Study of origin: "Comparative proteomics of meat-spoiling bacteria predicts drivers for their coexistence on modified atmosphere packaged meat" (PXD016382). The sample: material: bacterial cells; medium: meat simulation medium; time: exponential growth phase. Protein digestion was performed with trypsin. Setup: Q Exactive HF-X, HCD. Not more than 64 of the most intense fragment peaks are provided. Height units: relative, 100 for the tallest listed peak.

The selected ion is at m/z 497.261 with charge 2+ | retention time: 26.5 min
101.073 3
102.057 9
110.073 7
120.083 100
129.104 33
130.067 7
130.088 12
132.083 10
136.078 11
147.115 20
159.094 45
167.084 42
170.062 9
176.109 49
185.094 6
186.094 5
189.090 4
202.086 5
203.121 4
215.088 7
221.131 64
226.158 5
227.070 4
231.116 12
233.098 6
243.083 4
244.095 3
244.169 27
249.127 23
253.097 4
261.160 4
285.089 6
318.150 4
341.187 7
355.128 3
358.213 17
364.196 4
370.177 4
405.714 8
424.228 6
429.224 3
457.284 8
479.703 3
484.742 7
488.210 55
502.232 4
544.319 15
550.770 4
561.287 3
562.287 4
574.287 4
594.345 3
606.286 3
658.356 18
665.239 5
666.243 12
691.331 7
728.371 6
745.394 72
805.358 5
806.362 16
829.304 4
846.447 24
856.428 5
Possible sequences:
1. FTSNSVNPK: 99%
Monoisotopic mass: 992.4927 Da; Explained intensity: 54%; Backbone bonds with an ion: 8 of 8; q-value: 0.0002; Source protein: DnaD domain protein (MX635_07460, A0AAW8RA45); Location: 143-151; Taxon: Carnobacterium divergens; Precursor neutral mass: 992.507 Da; Residues whose order the peaks leave open: none
Labelled peaks: F immonium 120.083, y1-18 129.104, y1-17 130.088, y1 147.115, TS internal 189.090, SN internal 202.086, a2 221.131, y2-18 226.158, b2-18 231.116, y2 244.169, b2 249.127, b3-18 318.150, y3-17 341.187, y3 358.213, y7-18^2 364.196, y4 457.284, y5 544.319, y6 658.356, y7-17 728.371, y7 745.394, y8 846.447